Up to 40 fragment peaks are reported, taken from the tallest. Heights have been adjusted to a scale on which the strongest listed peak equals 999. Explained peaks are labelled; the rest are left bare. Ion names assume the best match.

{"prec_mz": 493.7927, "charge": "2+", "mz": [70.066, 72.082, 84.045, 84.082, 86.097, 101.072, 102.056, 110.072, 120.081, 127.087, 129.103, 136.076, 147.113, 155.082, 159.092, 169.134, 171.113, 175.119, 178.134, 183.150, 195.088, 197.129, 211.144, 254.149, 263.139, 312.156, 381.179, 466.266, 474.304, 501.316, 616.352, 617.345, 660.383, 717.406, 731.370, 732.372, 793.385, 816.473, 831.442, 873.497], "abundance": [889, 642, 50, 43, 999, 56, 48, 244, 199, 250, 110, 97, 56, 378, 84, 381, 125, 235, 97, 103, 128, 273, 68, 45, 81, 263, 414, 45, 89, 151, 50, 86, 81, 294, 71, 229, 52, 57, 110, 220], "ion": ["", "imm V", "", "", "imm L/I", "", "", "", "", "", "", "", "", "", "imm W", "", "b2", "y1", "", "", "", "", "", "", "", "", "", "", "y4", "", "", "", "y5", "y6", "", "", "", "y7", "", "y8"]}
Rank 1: IGVGWSVLR, 0.99
Molecular formula: C46H75N13O11; Theoretical neutral mass: 985.5709 Da; Mass error: -0.1 ppm; Explained intensity: 36%; Bonds covered: 6 of 8; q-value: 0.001; Source protein: Probable DNA ligase (lig, A0ABY3ZCL1); Residues: 54-62; Protein's organism: Streptomyces rimosus; Neutral mass: 985.571 Da; Residues whose order the peaks leave open: S6-L8

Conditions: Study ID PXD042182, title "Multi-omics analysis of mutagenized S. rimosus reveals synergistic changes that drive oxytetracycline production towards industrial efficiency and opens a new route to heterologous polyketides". Source organism: Streptomyces rimosus subsp. rimosus. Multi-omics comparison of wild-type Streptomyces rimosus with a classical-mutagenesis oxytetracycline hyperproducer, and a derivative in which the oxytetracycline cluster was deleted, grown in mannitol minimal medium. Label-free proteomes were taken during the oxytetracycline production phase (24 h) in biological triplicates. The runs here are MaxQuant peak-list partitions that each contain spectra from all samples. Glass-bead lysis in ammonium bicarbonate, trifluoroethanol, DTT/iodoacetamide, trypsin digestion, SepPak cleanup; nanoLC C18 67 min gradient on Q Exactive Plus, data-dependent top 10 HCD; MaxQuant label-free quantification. The sample: material: cells. The protein sample was treated with trypsin for digestion. Fragment peaks have been charge-reduced to 1+ wherever their charge could be determined.